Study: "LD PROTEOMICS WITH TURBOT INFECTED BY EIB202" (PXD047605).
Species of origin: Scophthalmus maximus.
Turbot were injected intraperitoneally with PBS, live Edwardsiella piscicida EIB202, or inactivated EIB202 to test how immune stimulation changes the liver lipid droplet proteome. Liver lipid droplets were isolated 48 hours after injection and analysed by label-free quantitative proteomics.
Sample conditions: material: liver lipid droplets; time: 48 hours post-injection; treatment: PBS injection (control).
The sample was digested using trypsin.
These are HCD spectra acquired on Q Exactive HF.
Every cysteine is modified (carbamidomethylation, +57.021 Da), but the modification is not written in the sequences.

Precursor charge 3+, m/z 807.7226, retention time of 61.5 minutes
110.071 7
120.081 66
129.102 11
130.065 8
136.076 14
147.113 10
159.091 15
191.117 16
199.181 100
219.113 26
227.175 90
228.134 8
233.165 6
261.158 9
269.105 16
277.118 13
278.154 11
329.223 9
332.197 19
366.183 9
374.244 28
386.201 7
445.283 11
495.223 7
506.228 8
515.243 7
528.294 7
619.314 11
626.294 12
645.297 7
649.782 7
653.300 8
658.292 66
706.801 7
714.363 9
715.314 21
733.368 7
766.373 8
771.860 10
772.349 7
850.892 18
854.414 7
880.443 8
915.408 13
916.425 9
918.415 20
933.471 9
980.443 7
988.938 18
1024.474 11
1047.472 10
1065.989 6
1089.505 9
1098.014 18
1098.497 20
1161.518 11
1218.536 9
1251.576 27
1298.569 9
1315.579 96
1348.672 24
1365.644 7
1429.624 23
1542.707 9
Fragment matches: 147.113 = y1 +K; 278.154 = y2 +M; 528.294 = y4 +HL; 714.363 = y6 +GE; 918.415 = y8 +GM(ox); 1047.472 = y9 +E; 1161.518 = y10 +N; 1218.536 = y11 +G; 1315.579 = y12 +P; 658.292 = y12^2+; 1429.624 = y13 +N; 715.314 = y13^2+; 1542.707 = y14 +L; 771.860 = y14^2+; 850.892 = y16^2+ +SA; 915.408 = y17^2+ +E; 988.938 = y18^2+ +F; 1024.474 = y19^2+ +A; 1098.014 = y20^2+ +F; 227.175 = b2 +IL; 374.244 = b3 +F; 445.283 = b4 +A; 129.102 = y1-H2O; 1251.576 = y12-CH4SO; 1298.569 = y12-NH3; 626.294 = y12-CH4SO^2+; 649.782 = y12-NH3^2+; 706.801 = y13-NH3^2+; 980.443 = y18-NH3^2+; 199.181 = a2; 191.117 = FA-CO internal; 219.113 = FA internal; 228.134 = LN internal; 233.165 = LF-CO internal; 261.158 = LF internal; 277.118 = FE internal; 332.197 = LFA internal; 366.183 = FAF internal; 386.201 = SALN internal; 495.223 = FAFE internal; 110.071 = imm H; 120.081 = imm F
Call: ILFAFESALNPGNEGM(ox)GEHLMK
ID confidence: almost certain
Molecular formula: C107H165N27O33S2
Calculated mass: 2420.1505 Da
Mass error: -1.8 ppm
Intensity explained: 80%
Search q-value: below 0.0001